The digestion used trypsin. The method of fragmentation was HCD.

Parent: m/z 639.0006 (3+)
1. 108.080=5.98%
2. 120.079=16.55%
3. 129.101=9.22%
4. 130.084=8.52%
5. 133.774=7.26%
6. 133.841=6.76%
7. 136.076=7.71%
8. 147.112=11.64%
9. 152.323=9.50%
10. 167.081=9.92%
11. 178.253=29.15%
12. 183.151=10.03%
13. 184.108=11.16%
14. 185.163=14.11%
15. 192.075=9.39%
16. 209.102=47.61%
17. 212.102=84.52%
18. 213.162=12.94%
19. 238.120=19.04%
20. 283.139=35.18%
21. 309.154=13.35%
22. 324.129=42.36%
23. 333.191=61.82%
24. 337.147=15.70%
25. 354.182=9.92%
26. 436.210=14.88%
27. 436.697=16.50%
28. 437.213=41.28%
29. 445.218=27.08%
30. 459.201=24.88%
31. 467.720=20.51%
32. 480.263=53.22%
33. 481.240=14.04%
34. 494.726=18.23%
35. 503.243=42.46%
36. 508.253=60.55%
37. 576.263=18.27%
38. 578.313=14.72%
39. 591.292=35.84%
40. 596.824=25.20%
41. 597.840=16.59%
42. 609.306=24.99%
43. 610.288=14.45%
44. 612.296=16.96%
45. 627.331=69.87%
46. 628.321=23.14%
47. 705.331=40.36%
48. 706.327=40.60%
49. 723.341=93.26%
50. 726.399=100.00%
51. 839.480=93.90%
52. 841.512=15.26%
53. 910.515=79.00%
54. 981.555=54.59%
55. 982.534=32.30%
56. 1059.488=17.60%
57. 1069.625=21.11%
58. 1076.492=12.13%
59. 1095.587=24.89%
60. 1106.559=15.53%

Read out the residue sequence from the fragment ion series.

The precursor is at m/z 639.0006, its charge is 3+, and its neutral mass is 1913.980 Da.

y ions, from the C-terminus, starting at water plus a proton (19.018):
y1 147.112: +128.094 = K
y2 333.191: +186.079 = W
y3 480.263: +147.072 = F
y4 627.331: +147.068 = F
y5 726.399: +99.068 = V
y6 839.480: +113.081 = L/I
y7 910.515: +71.035 = A
y8 981.555: +71.040 = A
y9 1095.587: +114.032 = N
The last y ion falls 819.40 short of MH+, which corresponds to a gap that this step does not resolve

From a start of one proton (1.007), the b ions read from the N-terminal end:
b2 209.102: +208.095 = a gap that could be A + H
b3 324.129: +115.027 = D
b4 437.213: +113.084 = L/I
b5 508.253: +71.040 = A
b6 609.306: +101.053 = T
b7 723.341: +114.035 = N
b? 1076.492: +353.151 = a gap that this step does not resolve

From b 723.341, y 1095.587 and the neutral mass: 97.07 = P

What the steps support is [208.095 Da]DLATNPNAALVFFWK; they leave the rest open. I and L are not distinguished.

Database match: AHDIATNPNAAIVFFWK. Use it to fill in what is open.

AH weighs 208.096, for the gap of 208.095.
Whole peptide: calculated 1913.979 Da, measured 1913.980.

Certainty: confident
Peak labels: y5 (726.40), y6 (839.48), b7 (723.34), int. NP (212.10), y7 (910.52), y4 (627.33), y2 (333.19), b5 (508.25), y8 (981.56), y3 (480.26), b2 (209.10), b10^2 (503.24), b3 (324.13), b4 (437.21), b7-18 (705.33), b6-18 (591.29), int. PNA (283.14), y10^2 (596.82), b6 (609.31), y9 (1095.59), b9-17^2 (459.20), b9^2 (467.72), b10-17^2 (494.73), b11-17 (1059.49), imm(F) (120.08), b11 (1076.49), y1 (147.11), int. NP-28 (184.11), y1-18 (129.10), y1-17 (130.08)